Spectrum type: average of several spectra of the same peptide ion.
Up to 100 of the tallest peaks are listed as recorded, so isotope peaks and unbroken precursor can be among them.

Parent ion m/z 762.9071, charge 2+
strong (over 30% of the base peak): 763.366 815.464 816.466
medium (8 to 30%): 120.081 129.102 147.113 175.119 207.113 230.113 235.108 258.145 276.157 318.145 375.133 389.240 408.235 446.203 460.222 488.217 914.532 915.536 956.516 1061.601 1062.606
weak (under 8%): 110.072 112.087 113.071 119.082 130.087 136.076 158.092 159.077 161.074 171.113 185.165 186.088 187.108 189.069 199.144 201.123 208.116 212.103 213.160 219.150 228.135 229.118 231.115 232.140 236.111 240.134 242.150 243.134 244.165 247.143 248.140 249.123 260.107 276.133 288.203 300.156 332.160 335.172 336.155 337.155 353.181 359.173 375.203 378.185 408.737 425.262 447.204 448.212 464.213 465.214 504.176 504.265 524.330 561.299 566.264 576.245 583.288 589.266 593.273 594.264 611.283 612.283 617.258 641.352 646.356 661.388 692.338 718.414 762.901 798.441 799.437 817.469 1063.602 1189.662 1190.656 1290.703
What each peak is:
175.119  y_1+ +R
288.203  y_2+ +L
425.262  y_3+ +H
524.330  y_4+ +V
661.388  y_5+ +H
718.414  y_6+ +G
815.464  y_7+ +P
408.235  y_7++
914.532  y_8+ +V
1061.601  y_9+ +F
1189.662  y_10+ +Q
1290.703  y_11+ +T
235.108  b_2+ +SF
336.155  b_3+ +T
464.213  b_4+ +Q
611.283  b_5+ +F
158.092  y_1-NH3+
798.441  y_7-NH3+
318.145  b_3-H2O+
446.203  b_4-H2O+
593.273  b_5-H2O+
692.338  b_6-H2O+
207.113  a_2+
583.288  a_5+
762.901  prec++
212.103  internal-TQ-H2O
219.150  internal-FV-CO
230.113  internal-TQ
231.115  internal-FT-H2O
247.143  internal-FV
248.140  internal-QF-CO
249.123  internal-FT
276.133  internal-QF
375.203  internal-QFV
641.352  internal-PGHVHL
110.072  Imm-H
112.087  Imm-R-NH3
120.081  Imm-F
208.116  a_2+ M+1
236.111  b_2+ M+1
337.155  b_3+ M+1
408.737  y_7++ M+1
447.204  b_4-H2O+ M+1
465.214  b_4+ M+1
612.283  b_5+ M+1
799.437  y_7-NH3+ M+1
816.466  y_7+ M+1
817.469  y_7+ M+2
915.536  y_8+ M+1
1062.606  y_9+ M+1
1063.602  y_9+ M+2
1190.656  y_10+ M+1
Possible identities: {"SFTQFVPGHVHLR": 0.99}
PTMs: none; Monoisotopic mass: 1523.7997 Da; Intensity explained: 59%; Species: Escherichia coli

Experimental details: The material is from Escherichia coli. For these spectra the fragmentation method was HCD.